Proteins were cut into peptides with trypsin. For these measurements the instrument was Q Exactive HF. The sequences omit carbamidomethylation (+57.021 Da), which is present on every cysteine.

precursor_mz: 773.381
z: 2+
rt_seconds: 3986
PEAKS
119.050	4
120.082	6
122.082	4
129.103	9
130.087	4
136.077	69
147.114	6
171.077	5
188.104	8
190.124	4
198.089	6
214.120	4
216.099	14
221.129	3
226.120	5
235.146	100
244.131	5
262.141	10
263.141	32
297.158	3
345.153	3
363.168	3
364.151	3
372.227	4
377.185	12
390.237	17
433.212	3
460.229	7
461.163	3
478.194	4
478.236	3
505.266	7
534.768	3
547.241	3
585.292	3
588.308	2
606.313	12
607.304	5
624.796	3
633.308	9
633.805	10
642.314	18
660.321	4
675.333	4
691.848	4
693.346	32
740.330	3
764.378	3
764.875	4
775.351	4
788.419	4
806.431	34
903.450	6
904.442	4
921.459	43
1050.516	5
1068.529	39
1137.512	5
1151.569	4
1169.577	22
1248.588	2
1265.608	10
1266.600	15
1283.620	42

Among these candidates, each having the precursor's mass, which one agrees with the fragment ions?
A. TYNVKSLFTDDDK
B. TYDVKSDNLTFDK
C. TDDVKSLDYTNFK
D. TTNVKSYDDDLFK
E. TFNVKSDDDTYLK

Best fit: A
b and y ions with a match: 10 for A, 3 for B, 1 for C, 1 for D and 2 for E.

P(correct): 98%
Matched peaks:
imm F 120.082
y(1)-H2O 129.103
y(1)-NH3 130.087
imm Y 136.077
y(1) 147.114
int(NV) 214.120
y(2)-H2O 244.131
y(2) 262.141
int(FTD) 364.151
int(YNV) 377.185
b(4) 478.236
y(9)^2 534.768
b(10)^2 585.292
b(5)-H2O 588.308
b(5) 606.313
b(11)-H2O^2 633.805
b(6)-H2O 675.333
b(6) 693.346
p-H2O^2 764.378
p-NH3^2 764.875
b(7)-H2O 788.419
b(7) 806.431
y(9)-H2O 1050.516
y(9) 1068.529
b(10)-H2O 1151.569
b(10) 1169.577
b(11)-H2O 1266.600